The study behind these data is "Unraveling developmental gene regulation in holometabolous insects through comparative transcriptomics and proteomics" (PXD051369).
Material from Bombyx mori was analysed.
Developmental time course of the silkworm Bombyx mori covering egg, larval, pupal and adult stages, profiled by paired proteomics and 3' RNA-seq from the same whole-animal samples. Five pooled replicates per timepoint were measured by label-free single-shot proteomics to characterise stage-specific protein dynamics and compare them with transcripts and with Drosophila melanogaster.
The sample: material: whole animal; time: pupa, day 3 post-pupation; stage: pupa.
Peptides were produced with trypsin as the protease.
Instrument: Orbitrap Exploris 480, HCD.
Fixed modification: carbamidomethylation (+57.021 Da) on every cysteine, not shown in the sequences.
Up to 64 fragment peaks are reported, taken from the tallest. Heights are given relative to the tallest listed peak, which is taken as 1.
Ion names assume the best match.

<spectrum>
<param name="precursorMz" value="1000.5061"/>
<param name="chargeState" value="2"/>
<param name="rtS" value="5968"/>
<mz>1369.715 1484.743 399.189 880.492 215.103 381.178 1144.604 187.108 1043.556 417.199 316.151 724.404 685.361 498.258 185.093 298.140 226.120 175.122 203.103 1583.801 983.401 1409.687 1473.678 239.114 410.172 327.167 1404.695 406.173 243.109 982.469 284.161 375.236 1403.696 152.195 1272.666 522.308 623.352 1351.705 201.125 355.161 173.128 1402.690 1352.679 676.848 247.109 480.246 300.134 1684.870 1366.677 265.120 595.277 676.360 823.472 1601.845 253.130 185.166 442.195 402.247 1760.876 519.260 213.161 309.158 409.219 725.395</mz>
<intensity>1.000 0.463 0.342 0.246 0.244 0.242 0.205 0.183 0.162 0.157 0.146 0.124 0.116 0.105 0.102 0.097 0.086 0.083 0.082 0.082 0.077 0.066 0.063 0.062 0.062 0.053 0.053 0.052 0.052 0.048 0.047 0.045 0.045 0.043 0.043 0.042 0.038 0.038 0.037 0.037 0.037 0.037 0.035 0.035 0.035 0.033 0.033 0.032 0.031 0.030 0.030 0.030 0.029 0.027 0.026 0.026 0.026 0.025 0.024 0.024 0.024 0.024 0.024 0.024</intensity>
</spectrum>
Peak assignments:
y1+	175.122
y3+	375.236
y4+	522.308
y5+	623.352
y6+	724.404
y7+	823.472
y8+	880.492
y9+	1043.556
y10+	1144.604
y11+	1272.666
y12+	1369.715
y12++	685.361
y13+	1484.743
y14+	1583.801
y15+	1684.870
b2+	215.103
b3+	316.151
b4+	417.199
y12-H2O+	1351.705
y12-NH3+	1352.679
y12-H2O++	676.360
y12-NH3++	676.848
b3-H2O+	298.140
b4-H2O+	399.189
b5-H2O+	498.258
a2+	187.108
internal VT-CO	173.128
internal TT-H2O	185.093
internal VT	201.125
internal TT	203.103
internal PQ	226.120
internal TY-H2O	247.109
internal TY	265.120
internal PQT-H2O	309.158
internal PQT	327.167
internal DPQT	442.195
Peptide: DVTTVDPQTYGVTTFSLR
Estimated probability: 99%
Theoretical neutral mass: 1998.9898 Da
Precursor error: +3.9 ppm
Intensity explained: 78%
Backbone bonds with an ion: 15 of 17
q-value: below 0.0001
Order not shown by the fragments: D1-V2, S16-L17